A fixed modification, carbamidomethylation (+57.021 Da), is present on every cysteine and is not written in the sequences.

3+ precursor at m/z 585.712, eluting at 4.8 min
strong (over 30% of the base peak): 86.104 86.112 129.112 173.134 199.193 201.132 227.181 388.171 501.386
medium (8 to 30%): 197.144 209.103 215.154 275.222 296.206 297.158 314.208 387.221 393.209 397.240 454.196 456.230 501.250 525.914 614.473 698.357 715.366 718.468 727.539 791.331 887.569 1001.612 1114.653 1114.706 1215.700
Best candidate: LLSLITLNCIILLKK, probability 0.99
Modifications: only the fixed ones | Chemical formula: C82H151N19O20S
Annotated peaks:
227.181 → b2+
296.206 → b3-H2O+
314.208 → b3+
388.171 → int. LNC
501.250 → int. LNCI
501.386 → y4+
614.473 → y5+
727.539 → y6+
887.569 → y7+
1001.612 → y8+
1114.706 → y9+

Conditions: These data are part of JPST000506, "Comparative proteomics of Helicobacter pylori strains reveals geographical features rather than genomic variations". Experimental condition: organism: Helicobacter pylori. The proteins underwent trypsin digestion.